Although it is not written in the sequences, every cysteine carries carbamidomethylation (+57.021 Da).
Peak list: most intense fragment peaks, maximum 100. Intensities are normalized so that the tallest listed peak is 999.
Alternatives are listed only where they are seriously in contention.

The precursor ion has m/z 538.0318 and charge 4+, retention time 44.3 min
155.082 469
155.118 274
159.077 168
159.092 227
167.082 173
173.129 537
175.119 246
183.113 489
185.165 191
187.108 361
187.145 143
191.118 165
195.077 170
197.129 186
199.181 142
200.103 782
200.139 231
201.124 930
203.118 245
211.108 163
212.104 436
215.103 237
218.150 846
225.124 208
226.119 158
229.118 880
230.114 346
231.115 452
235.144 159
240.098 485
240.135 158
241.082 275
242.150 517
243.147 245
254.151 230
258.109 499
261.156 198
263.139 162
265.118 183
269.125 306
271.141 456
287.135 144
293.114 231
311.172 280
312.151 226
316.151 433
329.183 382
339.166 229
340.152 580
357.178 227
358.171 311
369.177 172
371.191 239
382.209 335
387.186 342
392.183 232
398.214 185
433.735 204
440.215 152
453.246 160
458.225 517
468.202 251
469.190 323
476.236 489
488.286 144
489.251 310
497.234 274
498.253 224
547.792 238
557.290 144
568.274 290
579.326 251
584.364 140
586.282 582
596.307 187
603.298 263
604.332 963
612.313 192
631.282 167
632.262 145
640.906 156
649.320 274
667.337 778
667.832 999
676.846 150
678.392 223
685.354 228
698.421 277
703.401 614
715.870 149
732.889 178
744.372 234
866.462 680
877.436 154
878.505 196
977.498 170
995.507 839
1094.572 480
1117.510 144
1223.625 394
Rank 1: AGAASLDVIQEVEYVKEEAK [99%]
Modifications: none
Calculated mass: 2148.0950 Da
Precursor mass error: +1.4 ppm
Explained intensity: 63%
Backbone bonds with an ion: 13 of 19
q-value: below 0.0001
Protein match: Probable ATP-dependent RNA helicase DDX41 (DDX41, Q9UJV9)
Location: 401-420
Stretches of unproven order: A1-A3, L6-D7, I9-Q10, A19-K20
Fragment annotation:
- y2 +AK, 218.150
- y4 +EE, 476.236
- y5 +K, 604.332
- y6 +V, 703.401
- y7 +Y, 866.462
- y7^2, 433.735
- y8 +E, 995.507
- y8^2, 498.253
- y9 +V, 1094.572
- y9^2, 547.792
- y10 +E, 1223.625
- y10^2, 612.313
- y12^2 +IQ, 732.889
- b3 +AGA, 200.103
- b4 +A, 271.141
- b5 +S, 358.171
- b7 +LD, 586.282
- b8 +V, 685.354
- y2-18, 200.139
- y2-17, 201.124
- y3-18, 329.183
- y4-18, 458.225
- y8-18, 977.498
- y8-18^2, 489.251
- y11-17^2, 667.832
- b6-18, 453.246
- b7-18, 568.274
- b8-18, 667.337
- a4, 243.147
- internal AS, 159.077
- internal DV-28, 187.108
- internal AAS-18, 212.104
- internal DV, 215.103
- internal LD, 229.118
- internal AAS, 230.114
- internal YV-28, 235.144
- internal QE-18, 240.098
- internal IQ, 242.150
- internal QE, 258.109
- internal YV, 263.139
- internal EY-28, 265.118
- internal GAAS, 287.135
- internal EY, 293.114
- internal SLD, 316.151
- internal QEV-18, 339.166
- internal QEV, 357.178
- internal KEE-18, 369.177
- internal IQE, 371.191
- internal KEE, 387.186
- internal VEY, 392.183

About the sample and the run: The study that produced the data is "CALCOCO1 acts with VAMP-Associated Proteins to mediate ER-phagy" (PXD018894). The sample comes from Homo sapiens. Sample conditions: strain: Flp-In T-REx HEK293; material: cell lysate; genotype: stable expression of EGFP-CALCOCO1; treatment: bait: EGFP-CALCOCO1; extract: GFP immunoprecipitate. Digestion of the proteins employed trypsin. Run on Q Exactive, fragmented with HCD.